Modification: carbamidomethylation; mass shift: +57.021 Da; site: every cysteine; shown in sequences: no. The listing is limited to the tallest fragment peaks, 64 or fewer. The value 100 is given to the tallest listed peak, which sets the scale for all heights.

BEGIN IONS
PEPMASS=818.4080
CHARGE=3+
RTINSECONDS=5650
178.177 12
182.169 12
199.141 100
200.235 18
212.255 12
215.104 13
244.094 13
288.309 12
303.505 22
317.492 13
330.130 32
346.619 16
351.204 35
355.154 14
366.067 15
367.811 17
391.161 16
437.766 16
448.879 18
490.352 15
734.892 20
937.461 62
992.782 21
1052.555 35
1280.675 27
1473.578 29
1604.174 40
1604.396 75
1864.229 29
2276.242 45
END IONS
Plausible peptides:
  VDDVELFDQITQLTEQIDGFK | 0.60
Observed mass: 2452.202 Da
Annotated peaks: b2 (215.104), b3 (330.130), y3 (351.204), y8 (937.461)

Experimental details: The sample derives from Schistosoma mansoni. Sample details: material: esophageal fragment; time: adult, 45 days after mouse infection. Protease for the digest: trypsin.